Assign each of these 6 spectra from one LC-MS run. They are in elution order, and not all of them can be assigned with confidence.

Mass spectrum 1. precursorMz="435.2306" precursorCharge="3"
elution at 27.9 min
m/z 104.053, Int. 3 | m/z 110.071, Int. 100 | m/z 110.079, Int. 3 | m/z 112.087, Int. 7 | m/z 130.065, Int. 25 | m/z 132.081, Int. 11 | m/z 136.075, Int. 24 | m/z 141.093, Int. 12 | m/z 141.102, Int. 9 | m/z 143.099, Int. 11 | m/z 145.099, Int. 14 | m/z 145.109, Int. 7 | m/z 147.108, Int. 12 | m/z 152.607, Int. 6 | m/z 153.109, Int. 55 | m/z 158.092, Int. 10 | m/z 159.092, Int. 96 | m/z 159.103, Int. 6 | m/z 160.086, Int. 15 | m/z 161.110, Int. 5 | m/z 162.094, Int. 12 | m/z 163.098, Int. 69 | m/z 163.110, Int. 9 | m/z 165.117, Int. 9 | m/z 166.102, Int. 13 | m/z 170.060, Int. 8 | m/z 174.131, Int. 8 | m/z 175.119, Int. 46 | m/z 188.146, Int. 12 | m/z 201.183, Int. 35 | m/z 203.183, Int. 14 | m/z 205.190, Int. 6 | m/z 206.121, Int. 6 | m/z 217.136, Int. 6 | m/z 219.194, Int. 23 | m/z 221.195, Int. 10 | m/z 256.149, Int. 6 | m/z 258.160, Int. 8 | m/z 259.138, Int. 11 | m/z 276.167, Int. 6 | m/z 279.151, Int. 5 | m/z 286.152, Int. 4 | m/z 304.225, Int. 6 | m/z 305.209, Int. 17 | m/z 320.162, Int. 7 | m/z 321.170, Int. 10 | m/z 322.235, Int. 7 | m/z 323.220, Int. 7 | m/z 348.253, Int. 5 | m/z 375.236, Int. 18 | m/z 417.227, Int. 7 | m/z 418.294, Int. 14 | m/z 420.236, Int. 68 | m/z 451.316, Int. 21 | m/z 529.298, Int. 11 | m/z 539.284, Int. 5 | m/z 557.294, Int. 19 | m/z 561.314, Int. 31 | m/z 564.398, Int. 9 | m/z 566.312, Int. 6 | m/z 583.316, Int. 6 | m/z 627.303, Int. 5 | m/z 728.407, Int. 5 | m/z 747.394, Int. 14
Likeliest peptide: no confident match

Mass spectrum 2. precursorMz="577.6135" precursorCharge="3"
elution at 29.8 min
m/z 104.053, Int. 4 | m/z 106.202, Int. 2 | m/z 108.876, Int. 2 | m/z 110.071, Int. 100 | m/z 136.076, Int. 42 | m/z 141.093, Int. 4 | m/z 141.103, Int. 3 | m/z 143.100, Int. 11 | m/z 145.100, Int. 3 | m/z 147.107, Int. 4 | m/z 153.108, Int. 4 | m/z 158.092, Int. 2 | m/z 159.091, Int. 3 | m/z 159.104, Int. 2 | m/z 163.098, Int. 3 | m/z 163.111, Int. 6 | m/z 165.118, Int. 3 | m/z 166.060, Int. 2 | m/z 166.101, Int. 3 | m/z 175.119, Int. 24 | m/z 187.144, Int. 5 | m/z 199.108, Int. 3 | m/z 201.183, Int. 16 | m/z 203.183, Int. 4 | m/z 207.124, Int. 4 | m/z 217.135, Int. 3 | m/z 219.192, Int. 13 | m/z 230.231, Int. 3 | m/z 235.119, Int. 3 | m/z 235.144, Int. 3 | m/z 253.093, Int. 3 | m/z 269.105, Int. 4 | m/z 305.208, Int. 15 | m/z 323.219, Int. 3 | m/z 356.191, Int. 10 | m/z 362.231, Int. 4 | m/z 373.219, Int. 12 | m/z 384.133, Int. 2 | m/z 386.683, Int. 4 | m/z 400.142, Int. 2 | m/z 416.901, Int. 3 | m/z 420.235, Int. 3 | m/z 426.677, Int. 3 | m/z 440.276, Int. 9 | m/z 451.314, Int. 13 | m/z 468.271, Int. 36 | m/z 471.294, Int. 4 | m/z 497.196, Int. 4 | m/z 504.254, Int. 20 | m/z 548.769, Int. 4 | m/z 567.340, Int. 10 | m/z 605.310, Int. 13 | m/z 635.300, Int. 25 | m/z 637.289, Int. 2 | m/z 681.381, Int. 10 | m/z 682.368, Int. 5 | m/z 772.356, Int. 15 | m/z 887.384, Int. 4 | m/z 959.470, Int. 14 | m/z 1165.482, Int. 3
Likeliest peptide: [iTRAQ8plex]-YVNYN[Deamidated]HMMPTR
Posterior probability: 95%
Modifications: an iTRAQ 8-plex tag on the N-terminus and deamidation on N5 | Matched intensity: 67% | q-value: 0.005 | Order not fixed by the main ion series: P9-T10
Peak assignments:
104.053 → Imm-M
110.071 → Imm-H
136.076 → Imm-Y
158.092 → y1-NH3
175.119 → y1
199.108 → internal PT
253.093 → internal N[Deamidated]H
269.105 → internal HM
356.191 → y3-NH3
373.219 → y3
384.133 → internal N[Deamidated]HM
386.683 → y6(2+)
400.142 → internal HMM
440.276 → a1
468.271 → b1
497.196 → internal HMMP
504.254 → y4
548.769 → b6(2+)
567.340 → b2
635.300 → y5
681.381 → b3
772.356 → y6
887.384 → y7
959.470 → b5

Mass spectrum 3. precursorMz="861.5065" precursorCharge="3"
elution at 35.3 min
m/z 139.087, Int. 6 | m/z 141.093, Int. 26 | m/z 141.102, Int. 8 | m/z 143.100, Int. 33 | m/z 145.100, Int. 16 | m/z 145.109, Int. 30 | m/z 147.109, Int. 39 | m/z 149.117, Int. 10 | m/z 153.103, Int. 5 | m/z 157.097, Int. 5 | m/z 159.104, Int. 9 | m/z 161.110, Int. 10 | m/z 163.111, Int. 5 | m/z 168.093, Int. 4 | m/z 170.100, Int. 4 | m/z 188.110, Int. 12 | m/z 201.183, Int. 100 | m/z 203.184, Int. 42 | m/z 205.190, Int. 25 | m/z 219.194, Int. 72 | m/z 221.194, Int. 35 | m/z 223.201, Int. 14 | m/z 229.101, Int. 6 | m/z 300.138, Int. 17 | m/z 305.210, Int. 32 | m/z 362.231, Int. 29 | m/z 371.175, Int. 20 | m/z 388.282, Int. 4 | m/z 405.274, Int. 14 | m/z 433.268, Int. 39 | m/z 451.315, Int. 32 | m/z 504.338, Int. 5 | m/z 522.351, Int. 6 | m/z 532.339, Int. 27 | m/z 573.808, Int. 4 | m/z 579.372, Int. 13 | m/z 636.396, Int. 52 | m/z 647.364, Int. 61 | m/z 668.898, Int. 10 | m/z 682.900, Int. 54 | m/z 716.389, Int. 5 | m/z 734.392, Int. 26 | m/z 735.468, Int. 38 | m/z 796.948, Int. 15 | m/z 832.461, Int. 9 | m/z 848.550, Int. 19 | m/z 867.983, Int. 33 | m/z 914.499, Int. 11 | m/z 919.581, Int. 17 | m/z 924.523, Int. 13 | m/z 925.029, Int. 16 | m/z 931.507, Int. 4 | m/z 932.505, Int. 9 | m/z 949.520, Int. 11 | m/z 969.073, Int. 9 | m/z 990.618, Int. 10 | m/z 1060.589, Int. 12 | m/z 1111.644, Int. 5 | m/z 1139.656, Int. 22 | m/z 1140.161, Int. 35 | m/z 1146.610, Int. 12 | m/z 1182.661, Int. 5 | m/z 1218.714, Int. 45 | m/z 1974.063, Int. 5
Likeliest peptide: [iTRAQ8plex]-GAVDSPVK[iTRAQ8plex]PMAAIVGGAK[iTRAQ8plex] isolated at M+2
Posterior probability: 90%
Modifications: an iTRAQ 8-plex tag on the N-terminus, an iTRAQ 8-plex tag on K8 and an iTRAQ 8-plex tag on K18 | Matched intensity: 38% | Order not fixed by the main ion series: P6-K8, P9-M10
Peak assignments:
300.138 → internal PMA
305.210 → whole tag
362.231 → b1
371.175 → internal PMAA
405.274 → a2
433.268 → b2
451.315 → y1
504.338 → a3
522.351 → y2
532.339 → b3
579.372 → y3
636.396 → y4
647.364 → b4
716.389 → b5-H2O
734.392 → b5
735.468 → y5
848.550 → y6
919.581 → y7
990.618 → y8
1218.714 → y10

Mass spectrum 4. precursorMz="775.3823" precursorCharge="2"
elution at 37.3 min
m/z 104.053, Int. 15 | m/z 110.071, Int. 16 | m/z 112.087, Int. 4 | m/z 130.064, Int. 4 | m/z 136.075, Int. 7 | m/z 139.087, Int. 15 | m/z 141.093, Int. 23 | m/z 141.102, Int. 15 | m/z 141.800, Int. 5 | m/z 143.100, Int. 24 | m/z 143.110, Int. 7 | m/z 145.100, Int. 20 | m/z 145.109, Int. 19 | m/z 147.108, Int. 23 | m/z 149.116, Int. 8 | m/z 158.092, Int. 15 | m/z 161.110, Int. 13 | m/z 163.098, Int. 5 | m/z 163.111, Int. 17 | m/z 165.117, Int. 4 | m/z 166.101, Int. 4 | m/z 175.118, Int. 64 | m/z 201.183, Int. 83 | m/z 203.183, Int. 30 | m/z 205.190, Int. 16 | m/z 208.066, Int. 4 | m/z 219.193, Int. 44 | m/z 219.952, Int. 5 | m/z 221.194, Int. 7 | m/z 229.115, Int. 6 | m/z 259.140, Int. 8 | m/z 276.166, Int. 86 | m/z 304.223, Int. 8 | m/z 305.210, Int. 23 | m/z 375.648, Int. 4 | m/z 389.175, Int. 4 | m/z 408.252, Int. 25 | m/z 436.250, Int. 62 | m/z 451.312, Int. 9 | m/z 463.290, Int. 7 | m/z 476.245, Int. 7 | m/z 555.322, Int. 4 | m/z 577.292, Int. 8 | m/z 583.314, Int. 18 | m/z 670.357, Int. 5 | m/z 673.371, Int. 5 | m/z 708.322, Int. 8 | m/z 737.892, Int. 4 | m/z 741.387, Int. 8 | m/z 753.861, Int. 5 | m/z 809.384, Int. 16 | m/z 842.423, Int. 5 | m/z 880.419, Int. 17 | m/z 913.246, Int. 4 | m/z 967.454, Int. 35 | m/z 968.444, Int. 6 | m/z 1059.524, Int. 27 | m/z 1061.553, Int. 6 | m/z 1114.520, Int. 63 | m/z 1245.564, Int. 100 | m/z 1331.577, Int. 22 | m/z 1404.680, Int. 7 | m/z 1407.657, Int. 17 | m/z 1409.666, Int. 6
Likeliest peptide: [iTRAQ8plex]-MFSATMTAETR
Posterior probability: 99%
Modifications: an iTRAQ 8-plex tag on the N-terminus | Matched intensity: 43% | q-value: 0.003 | Order not fixed by the main ion series: A8-E9
Peak assignments:
104.053 → Imm-M
112.087 → Imm-R-NH3
158.092 → y1-NH3
175.118 → y1
259.140 → y2-NH3
276.166 → y2
305.210 → whole tag
408.252 → a1
436.250 → b1
476.245 → y4
555.322 → a2
577.292 → y5
583.314 → b2
670.357 → b3
708.322 → y6
741.387 → b4
809.384 → y7
842.423 → b5
880.419 → y8
967.454 → y9
1114.520 → y10

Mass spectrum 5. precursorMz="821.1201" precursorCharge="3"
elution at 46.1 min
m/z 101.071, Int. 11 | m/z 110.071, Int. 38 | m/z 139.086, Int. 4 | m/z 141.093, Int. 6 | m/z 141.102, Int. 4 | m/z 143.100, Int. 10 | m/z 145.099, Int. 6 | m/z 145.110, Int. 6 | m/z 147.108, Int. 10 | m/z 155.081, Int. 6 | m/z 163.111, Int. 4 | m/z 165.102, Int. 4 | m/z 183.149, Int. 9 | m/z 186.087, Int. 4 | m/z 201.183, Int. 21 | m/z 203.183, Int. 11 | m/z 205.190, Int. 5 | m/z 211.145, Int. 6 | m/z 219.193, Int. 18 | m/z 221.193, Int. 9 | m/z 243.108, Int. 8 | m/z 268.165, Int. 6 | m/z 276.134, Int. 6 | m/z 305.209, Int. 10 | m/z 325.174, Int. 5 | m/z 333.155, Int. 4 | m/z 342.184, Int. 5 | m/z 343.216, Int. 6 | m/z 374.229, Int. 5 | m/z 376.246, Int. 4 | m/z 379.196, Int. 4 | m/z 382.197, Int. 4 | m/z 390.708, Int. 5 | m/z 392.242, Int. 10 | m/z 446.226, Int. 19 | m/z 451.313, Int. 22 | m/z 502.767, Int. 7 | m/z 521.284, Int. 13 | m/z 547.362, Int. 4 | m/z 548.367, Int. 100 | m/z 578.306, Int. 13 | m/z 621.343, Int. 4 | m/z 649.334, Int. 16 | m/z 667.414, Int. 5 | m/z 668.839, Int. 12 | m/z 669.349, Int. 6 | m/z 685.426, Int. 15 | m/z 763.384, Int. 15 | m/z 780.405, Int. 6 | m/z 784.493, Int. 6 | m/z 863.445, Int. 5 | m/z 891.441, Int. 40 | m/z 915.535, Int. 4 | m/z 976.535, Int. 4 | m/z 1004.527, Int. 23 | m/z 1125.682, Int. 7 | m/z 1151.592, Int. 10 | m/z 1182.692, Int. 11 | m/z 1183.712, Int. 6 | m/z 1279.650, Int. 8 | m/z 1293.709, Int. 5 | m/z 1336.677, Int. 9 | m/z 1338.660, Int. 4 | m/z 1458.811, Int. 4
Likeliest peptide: [iTRAQ8plex]-SEQNVIVGNVC[Carbamidomethyl]LYGATK[iTRAQ8plex] isolated at M+1
Posterior probability: 65%
Peak assignments:
101.071 → Imm-Q
305.209 → whole tag
392.242 → b1
451.313 → y1
521.284 → b2
621.343 → a3
763.384 → b4

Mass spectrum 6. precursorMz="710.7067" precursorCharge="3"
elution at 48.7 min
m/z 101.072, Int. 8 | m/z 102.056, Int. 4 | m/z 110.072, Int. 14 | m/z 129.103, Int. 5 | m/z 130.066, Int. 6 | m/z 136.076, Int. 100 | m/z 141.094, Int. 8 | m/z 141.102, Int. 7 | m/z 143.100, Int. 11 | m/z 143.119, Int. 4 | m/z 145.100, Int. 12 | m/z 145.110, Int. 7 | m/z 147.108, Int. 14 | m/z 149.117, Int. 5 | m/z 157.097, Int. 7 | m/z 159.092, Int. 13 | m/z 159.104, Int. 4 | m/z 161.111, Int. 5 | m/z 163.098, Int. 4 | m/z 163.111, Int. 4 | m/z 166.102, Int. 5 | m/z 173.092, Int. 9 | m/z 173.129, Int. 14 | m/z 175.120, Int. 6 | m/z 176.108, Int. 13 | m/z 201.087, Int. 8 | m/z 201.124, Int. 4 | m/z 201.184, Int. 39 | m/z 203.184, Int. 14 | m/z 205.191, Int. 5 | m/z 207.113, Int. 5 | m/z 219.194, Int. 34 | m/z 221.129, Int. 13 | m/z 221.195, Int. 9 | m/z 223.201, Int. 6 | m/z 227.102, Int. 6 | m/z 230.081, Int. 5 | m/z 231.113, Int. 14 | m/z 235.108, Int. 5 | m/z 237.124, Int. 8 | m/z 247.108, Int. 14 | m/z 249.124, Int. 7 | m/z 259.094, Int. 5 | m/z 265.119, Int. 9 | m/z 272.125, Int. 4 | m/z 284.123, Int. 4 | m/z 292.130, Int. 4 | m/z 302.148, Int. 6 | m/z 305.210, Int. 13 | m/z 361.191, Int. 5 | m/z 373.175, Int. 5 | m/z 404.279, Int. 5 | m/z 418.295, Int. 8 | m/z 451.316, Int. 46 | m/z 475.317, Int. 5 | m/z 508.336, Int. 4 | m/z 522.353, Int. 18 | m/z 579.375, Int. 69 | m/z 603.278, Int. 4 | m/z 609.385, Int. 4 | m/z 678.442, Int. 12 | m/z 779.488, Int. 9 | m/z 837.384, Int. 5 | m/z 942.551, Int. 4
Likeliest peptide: FTAEATYAYGIYTVGAK[iTRAQ8plex]
Posterior probability: 90%
Modifications: an iTRAQ 8-plex tag on K17 | Matched intensity: 57% | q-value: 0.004 | Order not fixed by the main ion series: F1-T2, A3-I11
Peak assignments:
102.056 → Imm-E
129.103 → internal VG-CO
136.076 → Imm-Y
157.097 → internal VG
173.092 → internal TA
173.129 → internal TV-CO
201.087 → internal AE
201.124 → internal TV
207.113 → internal YA-CO
221.129 → a2
231.113 → b2-H2O
235.108 → internal YA
237.124 → internal TY-CO
247.108 → internal TY-H2O
249.124 → b2
265.119 → internal TY
272.125 → internal AEA
292.130 → internal AYG
302.148 → b3-H2O
305.210 → whole tag
451.316 → y1
522.353 → y2
579.375 → y3
603.278 → b6-H2O
678.442 → y4
779.488 → y5
942.551 → y6

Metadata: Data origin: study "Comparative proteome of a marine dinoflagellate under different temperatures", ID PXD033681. Sample source (organism): Prorocentrum donghaiense. The study asks how temperature changes the proteome of the marine dinoflagellate Prorocentrum donghaiense. Cultures were acclimated semi-continuously at 19, 22, 25 and 28 °C, and two biological replicates per temperature were combined in one iTRAQ 8-plex set that was fractionated before LC-MS/MS. Experimental condition: material: cells; medium: K medium in filtered seawater (30 psu); itraq mix: 19, 22, 25 and 28 °C, two biological replicates each. The digesting enzyme was trypsin. Instrument and fragmentation method: Q Exactive, HCD.